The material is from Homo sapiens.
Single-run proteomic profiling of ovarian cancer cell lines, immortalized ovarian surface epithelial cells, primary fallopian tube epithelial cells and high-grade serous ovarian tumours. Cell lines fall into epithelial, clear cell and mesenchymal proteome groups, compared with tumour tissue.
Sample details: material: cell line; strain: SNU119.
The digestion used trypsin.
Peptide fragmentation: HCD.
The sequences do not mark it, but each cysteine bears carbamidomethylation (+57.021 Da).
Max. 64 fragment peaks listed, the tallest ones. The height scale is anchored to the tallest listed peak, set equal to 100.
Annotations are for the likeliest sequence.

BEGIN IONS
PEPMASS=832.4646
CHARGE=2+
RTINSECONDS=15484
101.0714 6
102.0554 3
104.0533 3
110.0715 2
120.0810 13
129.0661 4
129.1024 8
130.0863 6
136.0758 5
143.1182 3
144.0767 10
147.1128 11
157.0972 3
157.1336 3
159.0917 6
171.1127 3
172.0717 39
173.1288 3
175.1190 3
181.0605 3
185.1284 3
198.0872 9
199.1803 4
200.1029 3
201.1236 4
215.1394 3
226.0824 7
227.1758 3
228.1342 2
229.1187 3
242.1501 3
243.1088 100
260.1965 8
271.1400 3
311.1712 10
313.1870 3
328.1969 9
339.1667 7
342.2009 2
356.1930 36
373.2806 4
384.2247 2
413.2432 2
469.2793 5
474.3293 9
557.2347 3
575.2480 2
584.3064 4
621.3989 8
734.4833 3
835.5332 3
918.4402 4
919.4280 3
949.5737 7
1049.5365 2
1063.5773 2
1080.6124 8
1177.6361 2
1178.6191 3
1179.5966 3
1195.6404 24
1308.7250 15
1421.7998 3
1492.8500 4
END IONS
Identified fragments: y1 +K (147.1128), y2 +L (260.1965), y3 +L (373.2806), y4 +T (474.3293), y5 +F (621.3989), y6 +L (734.4833), y7 +T (835.5332), y8 +N (949.5737), y9 +M (1080.6124), y10 +D (1195.6404), y11 +I (1308.7250), y12 +L (1421.7998), y13 +A (1492.8500), b1 +(+43.01)-Q (172.0717), b2 +A (243.1088), b3 +L (356.1930), b4 +I (469.2793), b5 +D (584.3064), y1-H2O (129.1024), y1-NH3 (130.0863), y9-NH3 (1063.5773), y10-H2O (1177.6361), y10-NH3 (1178.6191), b2-NH3 (226.0824), b3-NH3 (339.1667), a1 (144.0767), a3 (328.1969), internal-AL-CO (157.1336), internal-AL (185.1284), internal-LI-CO (199.1803), internal-ID-CO (201.1236), internal-TL (215.1394), internal-LI (227.1758), internal-ID (229.1187), internal-LID (342.2009), internal-ALID (413.2432), Imm-Q (101.0714), Imm-M (104.0533), Imm-F (120.0810)
Top hit: (+43.01)-QALIDMNTLFTLLK
Probability: 99%
Mods: carbamylation on the N-terminus; Formula: C75H126N18O22S; Calculated mass: 1662.9015 Da; Precursor error: +7.9 ppm; Share of listed intensity explained: 82%; Bonds covered: 13 of 13; Protein's organism: Homo sapiens; Stretches of unproven order: none